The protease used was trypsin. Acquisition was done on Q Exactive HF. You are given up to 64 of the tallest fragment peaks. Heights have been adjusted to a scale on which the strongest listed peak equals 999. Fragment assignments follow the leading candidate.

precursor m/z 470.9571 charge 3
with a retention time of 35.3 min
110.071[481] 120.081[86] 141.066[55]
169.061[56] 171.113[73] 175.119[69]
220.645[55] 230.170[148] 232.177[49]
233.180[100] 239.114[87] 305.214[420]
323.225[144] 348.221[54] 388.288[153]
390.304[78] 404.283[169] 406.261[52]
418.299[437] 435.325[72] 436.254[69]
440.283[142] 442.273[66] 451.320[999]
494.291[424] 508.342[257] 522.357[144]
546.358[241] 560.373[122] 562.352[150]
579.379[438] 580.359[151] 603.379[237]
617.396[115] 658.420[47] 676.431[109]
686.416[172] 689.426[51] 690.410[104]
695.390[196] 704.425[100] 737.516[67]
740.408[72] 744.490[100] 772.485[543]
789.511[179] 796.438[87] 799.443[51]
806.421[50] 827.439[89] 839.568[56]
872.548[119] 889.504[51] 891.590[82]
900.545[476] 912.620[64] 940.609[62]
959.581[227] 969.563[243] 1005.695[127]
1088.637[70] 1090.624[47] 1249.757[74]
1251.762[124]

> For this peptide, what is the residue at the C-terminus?
K, lysine.

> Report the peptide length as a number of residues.
8 residues in total.

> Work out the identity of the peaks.
y1 +K[TMTpro] (451.320), y2 +A (522.357), y3 +G (579.379), b1 +[TMTpro]-L (418.299), b2 +Q (546.358), b3 +G (603.379), b4 +T (704.425), b6 +QG (889.504), y3-NH3 (562.352), y4-H2O (689.426), y4-NH3 (690.410), b4-H2O (686.416), a1 (390.304), a4 (676.431), intact tag (305.214)

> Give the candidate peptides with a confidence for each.
[TMTpro]-LQGTQGAK[TMTpro], probability 99%

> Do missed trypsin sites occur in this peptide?
It has none.

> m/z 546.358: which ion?
The peak at m/z 546.358 is the ion b2, which here means the first 2 residues (LQ), charge 1+.

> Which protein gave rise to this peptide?
Serine/threonine-protein phosphatase 2A 56 kDa regulatory subunit beta isoform (Ppp2r5b, Q80W83), residues 472 to 479.